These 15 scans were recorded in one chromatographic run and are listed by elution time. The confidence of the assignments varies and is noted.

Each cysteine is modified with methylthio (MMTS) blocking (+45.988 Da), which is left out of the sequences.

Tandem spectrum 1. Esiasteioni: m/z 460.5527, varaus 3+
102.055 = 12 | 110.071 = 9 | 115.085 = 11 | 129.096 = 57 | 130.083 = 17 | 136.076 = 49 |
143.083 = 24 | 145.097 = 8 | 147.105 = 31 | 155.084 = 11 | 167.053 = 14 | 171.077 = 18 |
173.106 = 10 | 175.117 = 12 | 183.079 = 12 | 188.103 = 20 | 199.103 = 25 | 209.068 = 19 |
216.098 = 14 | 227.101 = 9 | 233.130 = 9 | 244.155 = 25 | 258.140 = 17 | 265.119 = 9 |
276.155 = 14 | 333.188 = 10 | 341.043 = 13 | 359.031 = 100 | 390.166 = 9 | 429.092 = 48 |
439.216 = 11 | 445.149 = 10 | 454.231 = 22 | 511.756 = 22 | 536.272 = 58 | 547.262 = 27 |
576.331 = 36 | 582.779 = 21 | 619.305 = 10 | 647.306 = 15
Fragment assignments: no assignments
First choice: unidentified

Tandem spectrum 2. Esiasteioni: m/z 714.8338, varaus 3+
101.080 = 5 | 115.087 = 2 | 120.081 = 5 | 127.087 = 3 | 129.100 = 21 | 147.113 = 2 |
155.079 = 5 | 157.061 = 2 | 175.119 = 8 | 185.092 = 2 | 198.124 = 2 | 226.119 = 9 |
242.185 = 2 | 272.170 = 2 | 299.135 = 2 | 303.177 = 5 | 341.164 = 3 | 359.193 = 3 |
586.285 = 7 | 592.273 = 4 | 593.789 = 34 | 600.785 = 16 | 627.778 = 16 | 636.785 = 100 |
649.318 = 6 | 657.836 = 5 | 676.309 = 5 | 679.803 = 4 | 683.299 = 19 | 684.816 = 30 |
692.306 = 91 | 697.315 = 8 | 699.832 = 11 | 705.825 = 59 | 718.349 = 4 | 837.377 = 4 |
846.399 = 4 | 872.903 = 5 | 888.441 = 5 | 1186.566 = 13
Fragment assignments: no assignments
First choice: no confident match

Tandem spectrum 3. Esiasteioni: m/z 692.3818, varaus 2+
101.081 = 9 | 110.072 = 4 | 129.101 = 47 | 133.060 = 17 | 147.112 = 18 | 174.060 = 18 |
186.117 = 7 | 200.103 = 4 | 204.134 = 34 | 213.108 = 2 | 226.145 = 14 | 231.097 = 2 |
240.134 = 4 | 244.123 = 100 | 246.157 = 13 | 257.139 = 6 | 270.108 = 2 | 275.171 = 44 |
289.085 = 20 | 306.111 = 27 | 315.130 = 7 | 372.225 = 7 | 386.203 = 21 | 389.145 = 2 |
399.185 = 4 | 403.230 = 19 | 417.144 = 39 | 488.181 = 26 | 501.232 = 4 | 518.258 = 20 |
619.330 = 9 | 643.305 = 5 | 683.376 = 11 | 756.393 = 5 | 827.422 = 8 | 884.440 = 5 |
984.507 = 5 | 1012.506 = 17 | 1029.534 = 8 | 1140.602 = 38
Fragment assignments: y1-18 129.101; y1 147.112; b11^2 619.330; b5 643.305; precursor-18^2 683.376; b6 756.393; b7 827.422; b8 884.440; a9 984.507; b9 1012.506; b10 1140.602
First choice: IERDEIAGQKPK - 0.90
Backbone bonds with an ion: 7 of 11

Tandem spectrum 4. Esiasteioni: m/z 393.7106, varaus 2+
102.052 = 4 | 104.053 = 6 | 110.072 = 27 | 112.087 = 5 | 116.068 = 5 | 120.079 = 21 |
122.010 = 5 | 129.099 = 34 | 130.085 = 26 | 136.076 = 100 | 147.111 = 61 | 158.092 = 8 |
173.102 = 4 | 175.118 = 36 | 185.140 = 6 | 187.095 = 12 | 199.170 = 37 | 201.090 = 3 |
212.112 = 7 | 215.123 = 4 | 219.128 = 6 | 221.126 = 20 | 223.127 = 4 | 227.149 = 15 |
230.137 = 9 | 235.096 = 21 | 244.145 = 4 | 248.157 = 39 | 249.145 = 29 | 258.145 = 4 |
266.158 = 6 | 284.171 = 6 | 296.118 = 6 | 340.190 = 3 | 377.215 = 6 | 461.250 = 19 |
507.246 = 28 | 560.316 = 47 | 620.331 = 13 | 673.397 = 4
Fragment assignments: no assignments
First choice: no reliable match

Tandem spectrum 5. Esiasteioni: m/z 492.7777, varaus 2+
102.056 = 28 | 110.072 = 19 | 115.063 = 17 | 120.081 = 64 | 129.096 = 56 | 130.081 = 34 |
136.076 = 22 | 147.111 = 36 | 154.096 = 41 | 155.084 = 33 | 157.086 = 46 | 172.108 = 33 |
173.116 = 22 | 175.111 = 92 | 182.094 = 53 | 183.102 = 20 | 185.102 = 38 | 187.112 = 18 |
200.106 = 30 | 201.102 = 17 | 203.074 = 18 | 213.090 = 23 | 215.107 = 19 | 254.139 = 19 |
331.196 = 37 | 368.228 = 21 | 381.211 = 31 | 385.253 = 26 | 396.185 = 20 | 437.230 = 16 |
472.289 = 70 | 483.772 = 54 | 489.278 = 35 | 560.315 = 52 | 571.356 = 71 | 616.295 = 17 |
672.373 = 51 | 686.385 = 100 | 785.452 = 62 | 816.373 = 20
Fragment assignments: no assignments
First choice: unidentified

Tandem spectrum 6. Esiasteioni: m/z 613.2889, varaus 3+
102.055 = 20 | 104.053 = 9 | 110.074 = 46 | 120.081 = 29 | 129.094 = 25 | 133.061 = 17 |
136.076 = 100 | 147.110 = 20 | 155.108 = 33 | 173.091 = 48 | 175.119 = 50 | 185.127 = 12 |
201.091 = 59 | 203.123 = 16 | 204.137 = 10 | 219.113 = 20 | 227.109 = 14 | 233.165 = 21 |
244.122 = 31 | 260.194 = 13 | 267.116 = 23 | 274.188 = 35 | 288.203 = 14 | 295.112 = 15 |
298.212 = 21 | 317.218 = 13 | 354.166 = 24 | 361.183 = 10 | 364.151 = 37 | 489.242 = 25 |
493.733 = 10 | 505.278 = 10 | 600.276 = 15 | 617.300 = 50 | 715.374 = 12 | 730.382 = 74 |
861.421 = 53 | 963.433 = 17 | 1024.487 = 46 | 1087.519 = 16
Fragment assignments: no assignments
First choice: unknown

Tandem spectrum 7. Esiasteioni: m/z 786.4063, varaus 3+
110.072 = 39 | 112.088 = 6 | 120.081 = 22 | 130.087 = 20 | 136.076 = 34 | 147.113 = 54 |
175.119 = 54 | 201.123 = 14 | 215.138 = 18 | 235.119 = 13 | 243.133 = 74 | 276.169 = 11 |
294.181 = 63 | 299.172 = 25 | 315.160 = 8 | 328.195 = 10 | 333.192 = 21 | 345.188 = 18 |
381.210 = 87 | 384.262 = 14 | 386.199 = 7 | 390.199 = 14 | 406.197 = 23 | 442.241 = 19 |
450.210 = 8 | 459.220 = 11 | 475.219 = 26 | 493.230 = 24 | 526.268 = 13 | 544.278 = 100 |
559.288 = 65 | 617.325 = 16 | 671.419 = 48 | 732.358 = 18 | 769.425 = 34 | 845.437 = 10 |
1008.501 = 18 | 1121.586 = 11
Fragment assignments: no assignments
First choice: not identified

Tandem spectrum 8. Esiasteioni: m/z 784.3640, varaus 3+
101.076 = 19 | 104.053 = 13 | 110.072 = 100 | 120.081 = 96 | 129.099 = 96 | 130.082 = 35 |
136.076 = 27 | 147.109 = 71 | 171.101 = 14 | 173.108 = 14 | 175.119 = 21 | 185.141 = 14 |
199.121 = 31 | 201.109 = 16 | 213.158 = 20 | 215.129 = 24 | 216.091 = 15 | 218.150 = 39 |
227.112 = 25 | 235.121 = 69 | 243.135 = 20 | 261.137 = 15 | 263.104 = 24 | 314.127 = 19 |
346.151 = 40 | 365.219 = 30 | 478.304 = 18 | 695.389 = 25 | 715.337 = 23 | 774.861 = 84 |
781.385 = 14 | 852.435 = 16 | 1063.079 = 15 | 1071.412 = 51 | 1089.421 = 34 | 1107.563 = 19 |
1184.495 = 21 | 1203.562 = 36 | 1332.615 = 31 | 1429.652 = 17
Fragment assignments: no assignments
First choice: unknown

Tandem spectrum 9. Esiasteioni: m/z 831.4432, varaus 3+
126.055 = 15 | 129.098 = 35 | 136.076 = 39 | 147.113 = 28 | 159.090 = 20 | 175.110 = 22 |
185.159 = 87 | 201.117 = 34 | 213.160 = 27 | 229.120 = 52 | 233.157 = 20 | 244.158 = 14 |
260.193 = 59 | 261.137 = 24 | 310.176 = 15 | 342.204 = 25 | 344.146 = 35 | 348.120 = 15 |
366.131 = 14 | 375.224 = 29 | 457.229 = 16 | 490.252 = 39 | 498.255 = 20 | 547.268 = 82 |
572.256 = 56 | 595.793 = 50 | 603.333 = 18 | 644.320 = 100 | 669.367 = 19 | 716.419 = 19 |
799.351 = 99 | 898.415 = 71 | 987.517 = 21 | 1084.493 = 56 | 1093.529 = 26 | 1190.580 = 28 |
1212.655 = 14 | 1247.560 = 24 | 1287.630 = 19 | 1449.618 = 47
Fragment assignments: no assignments
First choice: no peptide assigned

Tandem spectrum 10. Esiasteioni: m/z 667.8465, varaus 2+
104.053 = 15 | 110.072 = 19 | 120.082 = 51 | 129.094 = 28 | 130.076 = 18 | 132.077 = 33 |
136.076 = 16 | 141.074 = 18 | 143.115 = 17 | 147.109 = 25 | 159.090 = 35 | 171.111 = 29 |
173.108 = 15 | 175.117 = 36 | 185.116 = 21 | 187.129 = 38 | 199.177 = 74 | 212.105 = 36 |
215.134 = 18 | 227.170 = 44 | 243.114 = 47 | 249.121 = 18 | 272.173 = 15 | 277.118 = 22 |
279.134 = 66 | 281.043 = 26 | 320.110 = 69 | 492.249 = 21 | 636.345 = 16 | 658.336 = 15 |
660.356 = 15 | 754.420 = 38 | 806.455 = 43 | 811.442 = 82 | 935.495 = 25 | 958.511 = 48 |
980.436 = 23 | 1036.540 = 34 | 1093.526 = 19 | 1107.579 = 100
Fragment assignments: Imm-F 120.082; y1 175.117; b3-18 212.105; y7 754.420; y8 811.442; y9 958.511
First choice: GTAFFGPISNPAR - 0.90
Backbone bonds with an ion: 4 of 12
Probably mixed in: IIATEGIQGLYR [z=2] - y5 636.345; y7 806.455; y8 935.495; y9 1036.540; y10 1107.579

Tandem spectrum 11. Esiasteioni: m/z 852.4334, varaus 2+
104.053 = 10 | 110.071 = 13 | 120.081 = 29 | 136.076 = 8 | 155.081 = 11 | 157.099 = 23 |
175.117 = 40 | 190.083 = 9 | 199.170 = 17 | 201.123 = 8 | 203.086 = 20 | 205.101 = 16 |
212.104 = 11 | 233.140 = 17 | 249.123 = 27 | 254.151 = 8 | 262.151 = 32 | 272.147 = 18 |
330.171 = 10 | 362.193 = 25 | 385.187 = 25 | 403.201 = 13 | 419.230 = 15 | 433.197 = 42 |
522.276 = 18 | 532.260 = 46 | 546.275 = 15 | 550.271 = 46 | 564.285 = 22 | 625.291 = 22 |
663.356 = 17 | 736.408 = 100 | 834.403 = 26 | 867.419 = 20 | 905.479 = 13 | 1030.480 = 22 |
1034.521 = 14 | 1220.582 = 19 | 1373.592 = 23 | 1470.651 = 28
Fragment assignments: no assignments
First choice: no reliable match

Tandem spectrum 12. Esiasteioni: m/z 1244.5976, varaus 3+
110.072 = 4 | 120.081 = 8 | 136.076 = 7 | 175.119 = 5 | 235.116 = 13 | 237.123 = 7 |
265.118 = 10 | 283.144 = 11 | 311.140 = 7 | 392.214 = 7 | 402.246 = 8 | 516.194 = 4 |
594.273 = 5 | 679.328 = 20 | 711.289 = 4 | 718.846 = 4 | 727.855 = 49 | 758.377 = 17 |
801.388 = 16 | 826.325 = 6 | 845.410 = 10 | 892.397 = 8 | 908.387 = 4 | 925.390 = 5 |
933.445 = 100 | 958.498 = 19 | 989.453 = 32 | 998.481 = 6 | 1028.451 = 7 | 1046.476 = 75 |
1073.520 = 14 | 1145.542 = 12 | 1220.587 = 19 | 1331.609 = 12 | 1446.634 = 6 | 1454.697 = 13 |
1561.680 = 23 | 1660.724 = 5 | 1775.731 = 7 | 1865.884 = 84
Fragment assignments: no assignments
First choice: no confident match

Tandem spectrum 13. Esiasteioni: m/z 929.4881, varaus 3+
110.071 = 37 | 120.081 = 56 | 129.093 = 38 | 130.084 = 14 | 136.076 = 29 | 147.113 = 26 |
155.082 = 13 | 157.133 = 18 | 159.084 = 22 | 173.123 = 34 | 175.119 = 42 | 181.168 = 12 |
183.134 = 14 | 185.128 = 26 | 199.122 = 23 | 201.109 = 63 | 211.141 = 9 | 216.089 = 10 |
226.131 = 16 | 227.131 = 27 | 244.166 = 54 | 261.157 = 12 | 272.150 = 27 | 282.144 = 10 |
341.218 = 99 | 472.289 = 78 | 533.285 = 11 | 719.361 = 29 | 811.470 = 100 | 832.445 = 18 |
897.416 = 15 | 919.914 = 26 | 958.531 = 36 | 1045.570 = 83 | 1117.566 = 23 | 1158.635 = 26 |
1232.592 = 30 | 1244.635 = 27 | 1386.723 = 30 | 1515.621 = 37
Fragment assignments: no assignments
First choice: unassigned

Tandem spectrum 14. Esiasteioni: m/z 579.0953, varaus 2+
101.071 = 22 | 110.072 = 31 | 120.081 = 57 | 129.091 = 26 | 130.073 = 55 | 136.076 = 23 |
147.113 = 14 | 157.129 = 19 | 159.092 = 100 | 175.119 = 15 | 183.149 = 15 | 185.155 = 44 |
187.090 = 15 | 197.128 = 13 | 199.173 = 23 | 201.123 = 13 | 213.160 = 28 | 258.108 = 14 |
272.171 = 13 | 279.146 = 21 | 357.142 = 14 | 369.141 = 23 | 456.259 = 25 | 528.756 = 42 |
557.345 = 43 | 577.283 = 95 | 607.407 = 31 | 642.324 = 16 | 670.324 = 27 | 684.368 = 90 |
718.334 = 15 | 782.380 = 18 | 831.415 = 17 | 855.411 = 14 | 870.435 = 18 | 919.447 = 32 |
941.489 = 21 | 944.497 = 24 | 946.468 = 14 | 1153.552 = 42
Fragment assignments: no assignments
First choice: no peptide assigned

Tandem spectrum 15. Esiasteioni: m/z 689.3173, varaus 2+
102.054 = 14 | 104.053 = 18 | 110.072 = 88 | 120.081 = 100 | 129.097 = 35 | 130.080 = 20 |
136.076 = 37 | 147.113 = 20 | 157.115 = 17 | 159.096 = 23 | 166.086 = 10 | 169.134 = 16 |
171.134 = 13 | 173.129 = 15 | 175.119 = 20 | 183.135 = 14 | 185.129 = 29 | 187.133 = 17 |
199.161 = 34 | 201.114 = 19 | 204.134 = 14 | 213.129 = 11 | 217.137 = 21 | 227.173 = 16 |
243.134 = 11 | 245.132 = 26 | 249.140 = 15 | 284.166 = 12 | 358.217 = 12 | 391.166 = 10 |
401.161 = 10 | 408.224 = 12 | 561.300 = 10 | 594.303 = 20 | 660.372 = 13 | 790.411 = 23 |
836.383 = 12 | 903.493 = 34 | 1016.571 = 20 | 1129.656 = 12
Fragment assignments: no assignments
First choice: unidentified

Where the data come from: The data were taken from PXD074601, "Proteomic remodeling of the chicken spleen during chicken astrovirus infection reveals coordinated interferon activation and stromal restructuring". The material is from Gallus gallus. Sample details: strain: specific-pathogen-free White Leghorn; material: spleen; time: 4 days post-infection. Digestion enzyme: trypsin. Spectra from Q Exactive.